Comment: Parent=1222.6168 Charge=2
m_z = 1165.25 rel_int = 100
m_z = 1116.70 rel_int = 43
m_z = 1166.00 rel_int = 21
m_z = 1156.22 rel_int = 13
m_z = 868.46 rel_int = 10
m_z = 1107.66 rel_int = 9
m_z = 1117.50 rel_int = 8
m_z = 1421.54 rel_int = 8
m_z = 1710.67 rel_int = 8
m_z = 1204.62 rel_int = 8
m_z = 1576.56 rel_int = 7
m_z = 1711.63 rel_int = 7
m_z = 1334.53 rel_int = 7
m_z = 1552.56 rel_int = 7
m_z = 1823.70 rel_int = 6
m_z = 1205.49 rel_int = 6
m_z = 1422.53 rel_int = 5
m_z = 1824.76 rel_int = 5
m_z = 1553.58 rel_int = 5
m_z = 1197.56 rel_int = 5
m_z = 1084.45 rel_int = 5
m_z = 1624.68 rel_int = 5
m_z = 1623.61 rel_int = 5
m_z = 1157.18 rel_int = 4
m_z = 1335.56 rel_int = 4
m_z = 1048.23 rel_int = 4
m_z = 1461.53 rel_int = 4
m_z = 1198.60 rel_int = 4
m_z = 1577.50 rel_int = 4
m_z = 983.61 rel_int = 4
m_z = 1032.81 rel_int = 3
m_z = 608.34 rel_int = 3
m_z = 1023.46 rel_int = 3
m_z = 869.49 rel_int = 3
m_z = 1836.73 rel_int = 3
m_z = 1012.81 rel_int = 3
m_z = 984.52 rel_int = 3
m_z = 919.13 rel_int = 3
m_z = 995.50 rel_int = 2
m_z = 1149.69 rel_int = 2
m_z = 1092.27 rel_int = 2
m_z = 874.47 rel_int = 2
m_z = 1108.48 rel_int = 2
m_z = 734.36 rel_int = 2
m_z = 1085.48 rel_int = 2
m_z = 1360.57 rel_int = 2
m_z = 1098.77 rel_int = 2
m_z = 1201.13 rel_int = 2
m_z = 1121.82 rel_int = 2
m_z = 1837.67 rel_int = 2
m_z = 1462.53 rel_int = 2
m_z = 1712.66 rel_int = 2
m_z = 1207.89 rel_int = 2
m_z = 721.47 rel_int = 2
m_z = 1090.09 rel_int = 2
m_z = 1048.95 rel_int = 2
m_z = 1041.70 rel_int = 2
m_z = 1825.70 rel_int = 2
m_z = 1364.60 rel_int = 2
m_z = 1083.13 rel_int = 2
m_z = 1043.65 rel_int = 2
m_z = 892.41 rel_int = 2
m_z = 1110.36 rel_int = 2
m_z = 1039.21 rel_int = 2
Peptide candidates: {"DPHATVLSAMSHLTDFLSTTATK": "90%"}
Mods: none | Chemical formula: C106H170N28O36S | Theoretical neutral mass: 2443.2053 Da | Error: +5.6 ppm | Bond coverage: 13 of 22 | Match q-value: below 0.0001 | Protein: SP18.3 (BEMITA_LOCUS3230, A0A7S5HGR8) | Organism: Bemisia tabaci
Assignments: [(734.36, "b7"), (868.46, "y8"), (869.49, "y8 iso1"), (1023.46, "b10"), (1084.45, "y10"), (1085.48, "y10 iso1"), (1092.27, "b11-H2O"), (1107.66, "y21-H2O++"), (1110.36, "b11"), (1116.70, "y21++"), (1156.22, "y22-H2O++"), (1165.25, "y22++"), (1197.56, "y11"), (1198.60, "y11 iso1"), (1334.53, "y12"), (1335.56, "y12 iso1"), (1360.57, "b13"), (1421.54, "y13"), (1422.53, "y13 iso1"), (1461.53, "b14"), (1462.53, "b14 iso1"), (1552.56, "y14"), (1553.58, "y14 iso1"), (1576.56, "b15"), (1577.50, "b15 iso1"), (1623.61, "y15"), (1624.68, "y15 iso1"), (1710.67, "y16"), (1711.63, "y16 iso1"), (1823.70, "y17"), (1824.76, "y17 iso1"), (1836.73, "b17"), (1837.67, "b17 iso1")]

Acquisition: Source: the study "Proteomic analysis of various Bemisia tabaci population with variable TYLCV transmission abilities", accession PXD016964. The specimen is from Bemisia tabaci. Sample conditions: material: whole adult insects; medium: cotton seedlings. Enzymatic digestion was performed using trypsin. Data were collected on LTQ Orbitrap Velos. Fragment masses are of low resolution, good to about 0.5 m/z.